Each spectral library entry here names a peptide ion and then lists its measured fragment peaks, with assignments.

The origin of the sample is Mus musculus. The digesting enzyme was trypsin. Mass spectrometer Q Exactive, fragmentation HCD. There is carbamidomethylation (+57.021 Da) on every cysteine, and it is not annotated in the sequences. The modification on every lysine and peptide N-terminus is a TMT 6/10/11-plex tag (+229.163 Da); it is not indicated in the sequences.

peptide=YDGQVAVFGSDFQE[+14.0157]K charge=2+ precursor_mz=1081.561
100.097	18	?
100.104	22	?
110.072	17	?
120.081	69	F immonium
136.076	40	Y immonium
173.150	36	?
175.119	30	?
175.156	30	?
176.160	52	?
186.153	74	?
188.160	113	?
229.167	17	?
230.170	999	tag ion
248.181	30	?
273.213	68	?
301.114	20	int DGQ
301.207	98	?
313.244	24	?
359.213	17	?
365.239	105	a1
376.276	332	y1
393.234	145	b1
407.156	21	int FGSD
410.260	40	?
436.276	40	?
473.329	17	?
487.308	17	?
508.261	479	b2
519.334	198	y2
565.281	88	b3
582.308	117	?
584.325	39	?
618.403	26	?
630.365	35	y3-NH3
647.391	58	y3
665.345	156	a4
678.875	23	?
693.340	376	b4
699.352	33	?
764.414	88	a5
792.408	221	b5
794.465	149	y4
811.467	24	?
835.449	34	a6
863.446	253	b6
892.453	18	y5-NH3
901.426	19	?
909.490	20	y5
910.490	22	y5 13C
934.522	25	a7
951.571	19	?
962.515	102	b7
996.025	19	?
997.521	24	?
1053.542	88	y7
1074.055	17	?
1109.582	29	b8
1200.610	64	y8
1299.686	20	y9
1300.680	23	y9 13C
1368.657	23	b11
1370.714	42	y10
1371.718	49	y10 13C
1470.775	18	?
Probability correct: 0.90

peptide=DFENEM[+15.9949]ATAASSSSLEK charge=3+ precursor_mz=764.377
102.055	153	E immonium
145.097	81	int AT-CO
155.082	163	int AT-H2O
157.061	69	?
173.092	124	int AT
175.119	77	?
195.077	90	?
213.087	108	?
219.080	100	int M[+15.9949]A
226.083	124	int EN-H2O
226.119	66	?
230.170	432	tag ion
244.093	131	int EN
259.075	136	int EM[+15.9949]-H2O
277.085	191	int EM[+15.9949]
302.117	280	?
345.198	166	b1
373.118	76	int NEM[+15.9949]-H2O
376.276	962	y1
391.129	140	int NEM[+15.9949]
424.189	61	?
432.701	175	?
442.705	62	?
451.218	63	?
451.712	84	?
465.707	82	?
487.308	153	y2-H2O
488.701	71	?
492.266	281	b2
497.214	178	?
497.709	194	?
505.319	999	y2
506.219	382	?
513.253	60	?
542.248	101	?
542.745	104	?
551.257	440	?
560.263	75	?
572.778	73	?
574.743	141	?
583.256	319	?
592.261	106	?
604.777	66	?
605.279	76	?
618.403	357	y3
618.774	93	?
621.309	600	b3
668.373	200	?
705.435	266	y4
717.343	61	b4-H2O
718.325	103	b4-NH3
721.481	78	?
735.351	511	b4
747.452	74	?
792.467	232	y5
836.401	92	a5
846.384	81	b5-H2O
847.375	66	b5-NH3
864.394	678	b5
879.501	116	y6
930.511	60	?
947.432	95	b6-CH4SO
966.531	124	y7
1011.430	115	b6
Probability correct: 0.99